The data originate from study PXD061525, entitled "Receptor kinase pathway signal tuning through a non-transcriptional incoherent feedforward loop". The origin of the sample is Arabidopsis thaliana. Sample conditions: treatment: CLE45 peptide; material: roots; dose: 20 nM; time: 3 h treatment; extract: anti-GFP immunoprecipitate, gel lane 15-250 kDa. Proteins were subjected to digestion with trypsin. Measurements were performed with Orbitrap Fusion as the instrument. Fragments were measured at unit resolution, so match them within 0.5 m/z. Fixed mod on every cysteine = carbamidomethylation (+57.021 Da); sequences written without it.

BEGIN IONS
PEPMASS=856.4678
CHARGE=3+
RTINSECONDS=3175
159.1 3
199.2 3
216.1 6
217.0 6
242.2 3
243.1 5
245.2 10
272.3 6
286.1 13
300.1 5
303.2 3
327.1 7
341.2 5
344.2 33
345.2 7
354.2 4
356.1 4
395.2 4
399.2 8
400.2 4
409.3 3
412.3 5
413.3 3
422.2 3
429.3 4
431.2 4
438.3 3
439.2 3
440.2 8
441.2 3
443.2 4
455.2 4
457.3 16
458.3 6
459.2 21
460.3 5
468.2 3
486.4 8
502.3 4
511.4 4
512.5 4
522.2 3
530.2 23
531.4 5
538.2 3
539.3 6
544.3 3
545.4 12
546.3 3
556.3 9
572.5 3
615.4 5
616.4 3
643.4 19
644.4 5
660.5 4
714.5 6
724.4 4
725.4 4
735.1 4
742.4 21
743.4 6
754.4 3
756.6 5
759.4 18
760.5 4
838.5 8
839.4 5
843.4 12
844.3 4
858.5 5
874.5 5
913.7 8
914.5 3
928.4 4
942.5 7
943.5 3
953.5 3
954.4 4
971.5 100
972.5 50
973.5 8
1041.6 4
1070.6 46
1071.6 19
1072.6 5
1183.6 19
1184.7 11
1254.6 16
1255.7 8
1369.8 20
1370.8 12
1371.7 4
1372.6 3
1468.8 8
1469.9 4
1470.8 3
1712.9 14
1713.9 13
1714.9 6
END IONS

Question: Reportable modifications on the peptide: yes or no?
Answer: No, there is none to report.

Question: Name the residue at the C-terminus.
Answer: K, lysine.

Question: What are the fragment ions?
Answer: 971.5: y8; 972.5: y8 13C; 1070.6: y9; 344.2: b3; 742.4: b6; 1369.8: y12; 643.4: y5-NH3; 1071.6: y9 13C; 1183.6: y10; 759.4: y6; 457.3: b4; 1254.6: y11; 1712.9: y15; 1713.9: y15 13C; 545.4: y4; 1370.8: y12 13C; 1184.7: y10 13C; 556.3: b5; 486.4: y8^2+; 440.2: b4-NH3; 1468.8: y13; 913.7: y16^2+; 838.5: b7-NH3 or b15-H2O^2+; 1255.7: y11 13C; 327.1: b3-NH3; 743.4: b6 13C; 216.1: b2; 458.3: b4 13C; 644.4: y5-NH3 13C; 874.5: y7; 660.5: y5; 725.4: b6-NH3; 1469.9: y13 13C; 724.4: b6-H2O; 760.5: y6 13C; 735.1: y13^2+; 439.2: b4-H2O; 953.5: y8-H2O; 441.2: b4-NH3 13C; 159.1: W immonium; 546.3: y4 13C; 303.2: y2

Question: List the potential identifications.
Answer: TNQLVWIPFVDAIVPDVDLERK
Conf.: very high, 99%
Also possible: nothing close

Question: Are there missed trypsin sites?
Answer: Missed cleavage count: 1; located after R21.

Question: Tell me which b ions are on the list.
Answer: b2, b3, b4, b5 and b6.

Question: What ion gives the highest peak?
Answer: It is y8 at m/z 971.5: the last 8 residues (PDVDLERK), charge 1+.

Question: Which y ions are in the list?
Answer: y2, y4, y5, y6, y7, y8, y9, y10, y11, y12, y13, y15 and y16.